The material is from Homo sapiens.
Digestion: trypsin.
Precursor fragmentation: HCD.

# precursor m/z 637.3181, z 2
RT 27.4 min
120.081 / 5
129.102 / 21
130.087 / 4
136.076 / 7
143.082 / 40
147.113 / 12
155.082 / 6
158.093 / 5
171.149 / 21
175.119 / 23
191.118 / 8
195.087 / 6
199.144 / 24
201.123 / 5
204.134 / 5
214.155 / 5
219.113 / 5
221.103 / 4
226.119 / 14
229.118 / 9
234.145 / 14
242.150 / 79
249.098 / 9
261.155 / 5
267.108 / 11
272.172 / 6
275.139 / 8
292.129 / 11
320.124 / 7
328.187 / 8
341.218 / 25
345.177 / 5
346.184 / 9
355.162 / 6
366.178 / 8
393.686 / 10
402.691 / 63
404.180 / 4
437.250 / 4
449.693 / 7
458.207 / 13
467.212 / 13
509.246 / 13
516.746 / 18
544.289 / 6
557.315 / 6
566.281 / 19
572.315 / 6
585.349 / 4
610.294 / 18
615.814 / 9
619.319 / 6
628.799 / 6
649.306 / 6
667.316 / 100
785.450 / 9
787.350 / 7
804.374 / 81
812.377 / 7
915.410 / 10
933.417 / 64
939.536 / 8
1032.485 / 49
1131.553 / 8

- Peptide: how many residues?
  11 amino acid residues.

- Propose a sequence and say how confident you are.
  1. (carb)-VVVEHGTYGNR (very high)

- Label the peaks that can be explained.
  667.32 [y6], 804.37 [y7], 242.15 [b2], 933.42 [y8], 402.69 [y7(2+)], 1032.49 [y9], 143.08 [b1], 341.22 [b3], 199.14 [int(VV)], 175.12 [y1], 171.15 [int(VV-28)], 566.28 [y10(2+)], 516.75 [y9(2+)], 610.29 [y5], 458.21 [y8-18(2+)], 467.21 [y8(2+)], 509.25 [y4], 267.11 [int(EH)], 915.41 [y8-18], 393.69 [y7-18(2+)], 346.18 [y3], 229.12 [int(VE)], 249.10 [int(EH-18)], 366.18 [int(VEH)], 1131.55 [y10], 328.19 [int(VVE)], 136.08 [Imm-Y], 787.35 [y7-17], 195.09 [int(HG)], 628.80 [p-17(2+)], 649.31 [y6-18], 201.12 [int(VE-28)], 158.09 [y1-17], 214.16 [a2]

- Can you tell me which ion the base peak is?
  Ion y6 is the peak at m/z 667.316: the last 6 residues (GTYGNR), charge 1+.

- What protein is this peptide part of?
  D-aminoacyl-tRNA deacylase 2 (DTD2, Q96FN9), residues 141 to 151.

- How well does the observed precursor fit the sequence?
  The calculated m/z equals 637.3178; accordingly, the error equals +0.4 ppm.